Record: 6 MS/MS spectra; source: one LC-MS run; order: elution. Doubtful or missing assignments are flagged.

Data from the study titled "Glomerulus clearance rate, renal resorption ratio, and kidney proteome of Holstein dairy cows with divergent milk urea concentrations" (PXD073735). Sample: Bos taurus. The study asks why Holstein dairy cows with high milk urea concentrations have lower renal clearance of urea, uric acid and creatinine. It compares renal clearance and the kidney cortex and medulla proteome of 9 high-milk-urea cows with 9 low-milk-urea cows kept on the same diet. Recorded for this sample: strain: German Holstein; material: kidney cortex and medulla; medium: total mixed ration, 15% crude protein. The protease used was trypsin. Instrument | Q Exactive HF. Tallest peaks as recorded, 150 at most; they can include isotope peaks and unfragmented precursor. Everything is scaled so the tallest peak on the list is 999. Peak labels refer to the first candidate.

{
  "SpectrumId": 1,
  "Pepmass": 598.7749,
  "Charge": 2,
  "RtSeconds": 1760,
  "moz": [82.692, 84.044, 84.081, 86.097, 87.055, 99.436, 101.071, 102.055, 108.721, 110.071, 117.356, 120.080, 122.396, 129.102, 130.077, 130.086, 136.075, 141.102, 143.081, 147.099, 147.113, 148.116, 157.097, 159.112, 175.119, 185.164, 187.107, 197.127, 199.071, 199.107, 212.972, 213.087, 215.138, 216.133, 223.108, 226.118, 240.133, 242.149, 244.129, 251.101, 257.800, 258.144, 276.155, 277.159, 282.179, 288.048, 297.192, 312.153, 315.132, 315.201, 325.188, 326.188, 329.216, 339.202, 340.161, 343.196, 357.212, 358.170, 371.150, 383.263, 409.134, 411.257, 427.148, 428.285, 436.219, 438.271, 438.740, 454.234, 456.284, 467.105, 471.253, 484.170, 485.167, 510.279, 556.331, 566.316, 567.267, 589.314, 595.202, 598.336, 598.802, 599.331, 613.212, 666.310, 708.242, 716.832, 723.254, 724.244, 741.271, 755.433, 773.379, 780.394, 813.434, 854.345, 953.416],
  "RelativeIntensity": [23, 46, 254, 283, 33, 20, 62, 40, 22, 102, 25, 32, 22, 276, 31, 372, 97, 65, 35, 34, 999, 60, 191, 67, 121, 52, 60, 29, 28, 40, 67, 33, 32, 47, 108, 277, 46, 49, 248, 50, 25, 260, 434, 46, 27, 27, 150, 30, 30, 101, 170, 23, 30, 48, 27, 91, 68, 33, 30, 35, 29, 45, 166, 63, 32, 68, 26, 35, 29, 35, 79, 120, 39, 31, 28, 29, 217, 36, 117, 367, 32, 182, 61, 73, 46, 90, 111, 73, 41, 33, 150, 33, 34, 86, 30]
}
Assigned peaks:
147.113: y(1)+ +K
276.155: y(2)+ +E
427.148: y(3)+ +C(triox)
484.170: y(4)+ +G
613.212: y(5)+ +E
741.271: y(6)+ +Q
953.416: y(8)+ +VL
157.097: b(2)+ +VG
244.129: b(3)+ +S
343.196: b(4)+ +V
456.284: b(5)+ +L
130.086: y(1)-NH3+
258.144: y(2)-H2O+
409.134: y(3)-H2O+
595.202: y(5)-H2O+
723.254: y(6)-H2O+
724.244: y(6)-NH3+
226.118: b(3)-H2O+
325.188: b(4)-H2O+
438.271: b(5)-H2O+
129.102: a(2)+
216.133: a(3)+
315.201: a(4)+
428.285: a(5)+
159.112: SV-CO internal
187.107: SV internal
242.149: LQ internal
357.212: GSVL internal
467.105: EGC(triox)E internal
84.044: imm(E-H2O)
84.081: imm(K-NH3)
86.097: imm(L/I)
101.071: imm(Q)
102.055: imm(E)
148.116: y(1)+ iso1
277.159: y(2)+ iso1
326.188: b(4)-H2O+ iso1
Leading candidate: VGSVLQEGC(triox)EK
Match probability: 0.90
Calculated monoisotopic mass: 1195.5391 Da
Matched intensity: 62%
Protein match: Succinate dehydrogenase [ubiquinone] flavoprotein subunit, mitochondrial (SDHA, P31039)

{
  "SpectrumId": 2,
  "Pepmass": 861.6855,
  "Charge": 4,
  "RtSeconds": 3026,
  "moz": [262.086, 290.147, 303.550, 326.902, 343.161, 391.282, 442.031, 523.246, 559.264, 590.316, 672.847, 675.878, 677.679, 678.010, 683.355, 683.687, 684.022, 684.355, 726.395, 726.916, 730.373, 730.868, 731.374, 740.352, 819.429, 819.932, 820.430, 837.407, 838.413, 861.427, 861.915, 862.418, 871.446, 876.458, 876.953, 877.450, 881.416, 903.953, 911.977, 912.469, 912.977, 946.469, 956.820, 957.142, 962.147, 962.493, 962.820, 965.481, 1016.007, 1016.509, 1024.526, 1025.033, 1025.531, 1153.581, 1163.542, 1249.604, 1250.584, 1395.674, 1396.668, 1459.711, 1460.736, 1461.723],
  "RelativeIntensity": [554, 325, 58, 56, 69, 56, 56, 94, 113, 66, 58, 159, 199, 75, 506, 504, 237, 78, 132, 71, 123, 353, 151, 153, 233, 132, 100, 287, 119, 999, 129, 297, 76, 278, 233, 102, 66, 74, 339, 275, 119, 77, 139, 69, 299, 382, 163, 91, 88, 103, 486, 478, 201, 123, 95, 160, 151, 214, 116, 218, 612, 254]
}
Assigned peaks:
290.147: y(2)+ +DR
675.878: y(12)++
726.395: y(13)++ +T
819.429: y(15)++ +GE
876.458: y(16)++ +N
911.977: y(17)++ +A
1024.526: y(19)++ +PQ
683.355: y(19)+++
962.147: y(28)+++
559.264: b(6)+
1395.674: b(15)+
1016.007: y(19)-NH3++
343.161: b(4)-H2O+
1249.604: b(14)-NH3+
683.687: y(19)+++ iso1
684.022: y(19)+++ iso2
684.355: y(19)+++ iso3
819.932: y(15)++ iso1
820.430: y(15)++ iso2
876.953: y(16)++ iso1
877.450: y(16)++ iso2
1016.509: y(19)-NH3++ iso1
1025.033: y(19)++ iso1
1025.531: y(19)++ iso2
1396.668: b(15)+ iso1
Leading candidate: TASTPTPPQTGGGLEPQANGETPQVAVVVRPDDR with an M+1 precursor
Match probability: 0.60

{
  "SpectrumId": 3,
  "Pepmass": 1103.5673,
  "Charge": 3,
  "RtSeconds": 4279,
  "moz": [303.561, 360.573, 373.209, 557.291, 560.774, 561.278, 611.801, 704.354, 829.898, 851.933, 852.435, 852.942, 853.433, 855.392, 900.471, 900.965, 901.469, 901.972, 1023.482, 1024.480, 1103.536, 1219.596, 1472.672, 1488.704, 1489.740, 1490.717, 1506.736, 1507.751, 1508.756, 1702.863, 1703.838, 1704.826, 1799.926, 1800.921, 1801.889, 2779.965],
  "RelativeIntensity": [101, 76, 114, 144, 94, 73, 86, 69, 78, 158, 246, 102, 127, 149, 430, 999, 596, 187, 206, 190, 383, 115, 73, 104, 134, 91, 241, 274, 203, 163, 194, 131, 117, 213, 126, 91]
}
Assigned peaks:
373.209: y(3)+ +PEK
557.291: y(5)+ +PS
704.354: y(6)+ +F
1702.863: y(16)+
851.933: y(16)++
1799.926: y(17)+ +P
900.471: y(17)++
855.392: b(9)+
1023.482: b(11)+ +PA
560.774: b(12)++ +P
1219.596: b(13)+ +V
1506.736: b(16)+ +LSS
1489.740: b(16)-NH3+
561.278: b(12)++ iso1
852.435: y(16)++ iso1
852.942: y(16)++ iso2
900.965: y(17)++ iso1
901.469: y(17)++ iso2
901.972: y(17)++ iso3
1024.480: b(11)+ iso1
1507.751: b(16)+ iso1
1508.756: b(16)+ iso2
1800.921: y(17)+ iso1
Leading candidate: KGQGPNSGEPAPVLSSPPPADVSTFLAFPSPEK with an M+3 precursor
Match probability: 0.90
Calculated monoisotopic mass: 3304.6616 Da
Matched intensity: 76%
Protein match: Ran GTPase-activating protein 1 (RANGAP1, A0A3Q1NF03)

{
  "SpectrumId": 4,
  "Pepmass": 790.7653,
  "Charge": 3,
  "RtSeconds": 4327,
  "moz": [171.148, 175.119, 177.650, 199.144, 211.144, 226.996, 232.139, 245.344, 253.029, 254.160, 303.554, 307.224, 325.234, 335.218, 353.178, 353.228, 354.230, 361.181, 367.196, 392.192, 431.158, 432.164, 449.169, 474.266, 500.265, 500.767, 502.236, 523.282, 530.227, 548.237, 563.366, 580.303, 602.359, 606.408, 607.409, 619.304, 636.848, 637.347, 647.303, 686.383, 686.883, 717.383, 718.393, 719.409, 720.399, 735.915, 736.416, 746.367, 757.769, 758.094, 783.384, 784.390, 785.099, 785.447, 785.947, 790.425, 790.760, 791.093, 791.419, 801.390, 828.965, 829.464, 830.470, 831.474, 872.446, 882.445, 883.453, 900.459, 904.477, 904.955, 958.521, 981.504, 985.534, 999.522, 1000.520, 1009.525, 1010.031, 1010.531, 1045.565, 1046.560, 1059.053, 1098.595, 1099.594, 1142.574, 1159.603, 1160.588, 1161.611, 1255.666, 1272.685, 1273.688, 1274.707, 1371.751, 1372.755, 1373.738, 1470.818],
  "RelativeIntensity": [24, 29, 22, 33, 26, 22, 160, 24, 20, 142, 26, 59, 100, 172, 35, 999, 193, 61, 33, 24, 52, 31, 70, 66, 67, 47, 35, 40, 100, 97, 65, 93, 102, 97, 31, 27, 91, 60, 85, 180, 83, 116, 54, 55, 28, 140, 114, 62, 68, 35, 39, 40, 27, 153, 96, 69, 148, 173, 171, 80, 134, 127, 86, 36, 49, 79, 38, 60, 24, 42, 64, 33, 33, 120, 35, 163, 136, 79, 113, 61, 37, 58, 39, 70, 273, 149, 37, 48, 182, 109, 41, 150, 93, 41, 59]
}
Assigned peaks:
175.119: y(1)+ +R
232.139: y(2)+ +G
361.181: y(3)+ +E
474.266: y(4)+ +L
602.359: y(5)+ +K
717.383: y(6)+ +D
958.521: y(8)+ +QL
1045.565: y(9)+ +S
523.282: y(9)++
1159.603: y(10)+ +N
580.303: y(10)++
1272.685: y(11)+ +I
636.848: y(11)++
1371.751: y(12)+ +V
686.383: y(12)++
1470.818: y(13)+ +V
735.915: y(13)++
785.447: y(14)++ +V
828.965: y(15)++ +S
1009.525: y(18)++ +PLC(triox)
1059.053: y(19)++ +V
254.160: b(2)+ +RP
353.228: b(3)+ +V
563.366: b(5)+ +PL
801.390: b(7)+ +C(triox)S
900.459: b(8)+ +V
999.522: b(9)+ +V
500.265: b(9)++
1098.595: b(10)+ +V
1142.574: y(10)-NH3+
1255.666: y(11)-NH3+
335.218: b(3)-H2O+
783.384: b(7)-H2O+
392.192: b(7)-H2O++
882.445: b(8)-H2O+
981.504: b(9)-H2O+
325.234: a(3)+
790.760: p+++
171.148: VV-CO internal
199.144: VV internal
211.144: PL internal
449.169: PLC(triox)S internal
548.237: PLC(triox)SV internal
647.303: PLC(triox)SVV internal
354.230: b(3)+ iso1
500.767: b(9)++ iso1
637.347: y(11)++ iso1
686.883: y(12)++ iso1
736.416: y(13)++ iso1
785.947: y(14)++ iso1
791.093: p+++ iso1
829.464: y(15)++ iso1
883.453: b(8)-H2O+ iso1
1000.520: b(9)+ iso1
1010.031: y(18)++ iso1
1010.531: y(18)++ iso2
1046.560: y(9)+ iso1
1099.594: b(10)+ iso1
1273.688: y(11)+ iso1
1372.755: y(12)+ iso1
Leading candidate: RPVPLC(triox)SVVVINSQLDKLEGR
Match probability: 0.90
Calculated monoisotopic mass: 2369.2737 Da
Matched intensity: 79%
Protein match: Acyl-coenzyme A thioesterase THEM4 (THEM4, A1A4L1)

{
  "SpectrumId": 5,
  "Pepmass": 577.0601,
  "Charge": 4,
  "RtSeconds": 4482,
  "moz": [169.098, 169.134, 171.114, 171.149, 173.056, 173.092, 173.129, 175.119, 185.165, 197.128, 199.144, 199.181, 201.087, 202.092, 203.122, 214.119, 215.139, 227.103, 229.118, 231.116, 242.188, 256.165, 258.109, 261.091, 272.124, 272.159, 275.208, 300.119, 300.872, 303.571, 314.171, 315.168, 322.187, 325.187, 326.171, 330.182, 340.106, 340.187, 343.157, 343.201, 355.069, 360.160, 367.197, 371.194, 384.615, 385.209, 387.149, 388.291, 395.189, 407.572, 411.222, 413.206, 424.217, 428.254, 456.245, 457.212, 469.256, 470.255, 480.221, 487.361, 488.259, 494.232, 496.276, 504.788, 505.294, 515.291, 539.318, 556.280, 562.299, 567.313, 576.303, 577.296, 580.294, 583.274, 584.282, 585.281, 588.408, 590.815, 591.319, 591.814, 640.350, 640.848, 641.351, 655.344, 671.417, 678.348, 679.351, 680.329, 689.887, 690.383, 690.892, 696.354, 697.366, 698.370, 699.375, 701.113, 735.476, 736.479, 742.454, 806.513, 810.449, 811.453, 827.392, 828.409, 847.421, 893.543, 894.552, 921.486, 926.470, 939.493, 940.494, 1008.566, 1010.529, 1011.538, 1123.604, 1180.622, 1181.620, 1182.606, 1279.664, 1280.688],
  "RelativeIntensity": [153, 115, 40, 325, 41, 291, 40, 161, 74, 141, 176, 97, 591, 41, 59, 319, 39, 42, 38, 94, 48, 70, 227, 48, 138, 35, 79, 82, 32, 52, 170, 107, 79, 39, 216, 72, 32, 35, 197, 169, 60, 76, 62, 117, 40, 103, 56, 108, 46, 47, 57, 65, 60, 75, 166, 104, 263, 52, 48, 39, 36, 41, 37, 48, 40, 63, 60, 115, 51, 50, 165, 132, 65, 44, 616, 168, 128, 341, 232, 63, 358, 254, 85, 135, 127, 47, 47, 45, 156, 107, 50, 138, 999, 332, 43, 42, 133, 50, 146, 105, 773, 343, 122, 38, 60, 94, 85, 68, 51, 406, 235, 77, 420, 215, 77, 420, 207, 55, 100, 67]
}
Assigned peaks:
275.208: y(2)+ +KK
388.291: y(3)+ +L
487.361: y(4)+ +V
588.408: y(5)+ +T
735.476: y(6)+ +F
806.513: y(7)+ +A
893.543: y(8)+ +S
1008.566: y(9)+ +D
504.788: y(9)++
1123.604: y(10)+ +D
562.299: y(10)++
1180.622: y(11)+ +G
590.815: y(11)++
640.350: y(12)++ +V
689.887: y(13)++ +V
201.087: b(2)+ +AE
258.109: b(3)+ +G
371.194: b(4)+ +I
567.313: b(6)+ +PV
696.354: b(7)+ +E
827.392: b(8)+ +M
926.470: b(9)+ +V
496.276: y(9)-NH3++
678.348: b(7)-H2O+
173.092: a(2)+
539.318: a(6)+
256.165: VVG internal
272.124: VGD internal
326.171: PVE internal
330.182: MVV internal
360.160: VEM internal
387.149: VGDD internal
457.212: PVEM internal
556.280: PVEMV internal
655.344: PVEMVV internal
202.092: b(2)+ iso1
505.294: y(9)++ iso1
591.319: y(11)++ iso1
640.848: y(12)++ iso1
641.351: y(12)++ iso2
679.351: b(7)-H2O+ iso1
690.383: y(13)++ iso1
690.892: y(13)++ iso2
736.479: y(6)+ iso1
894.552: y(8)+ iso1
1181.620: y(11)+ iso1
Leading candidate: AEGIPVEMVVVGDDSAFTVLKK with an M+1 precursor
Match probability: 0.99
Calculated monoisotopic mass: 2303.2083 Da
Matched intensity: 38%
Protein match: Triokinase/FMN cyclase (TKFC, Q58DK4)

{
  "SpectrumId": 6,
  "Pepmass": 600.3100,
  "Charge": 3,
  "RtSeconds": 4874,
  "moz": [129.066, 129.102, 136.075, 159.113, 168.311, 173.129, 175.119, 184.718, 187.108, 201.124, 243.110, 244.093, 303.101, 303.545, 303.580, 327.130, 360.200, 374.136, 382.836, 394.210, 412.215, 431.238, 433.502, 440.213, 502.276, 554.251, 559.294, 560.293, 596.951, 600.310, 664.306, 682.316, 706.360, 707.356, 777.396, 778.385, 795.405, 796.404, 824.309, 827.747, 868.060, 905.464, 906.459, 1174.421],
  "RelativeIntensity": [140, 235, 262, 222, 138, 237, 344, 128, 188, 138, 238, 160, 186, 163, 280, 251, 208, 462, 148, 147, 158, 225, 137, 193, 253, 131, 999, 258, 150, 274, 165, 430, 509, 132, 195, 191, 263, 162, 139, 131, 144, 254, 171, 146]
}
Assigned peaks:
175.119: y(1)+ +R
360.200: y(3)+ +GQ
431.238: y(4)+ +A
502.276: y(5)+ +A
559.294: y(6)+ +G
706.360: y(7)+ +F
777.396: y(8)+ +A
905.464: y(10)+ +GA
244.093: b(2)+ +EN
327.130: b(3)+ +T(-h2o)
440.213: b(4)+ +L
554.251: b(5)+ +N
682.316: b(6)+ +Q
795.405: b(7)+ +L
664.306: b(6)-H2O+
778.385: b(7)-NH3+
600.310: p+++
129.066: GA internal
243.110: NQ internal
560.293: y(6)+ iso1
796.404: b(7)+ iso1
906.459: y(10)+ iso1
Leading candidate: ENT(-h2o)LNQLVGAAFGAAGQR
Match probability: 0.65
Alternative assignments: E(-h2o)NTLNQLVGAAFGAAGQR - 0.05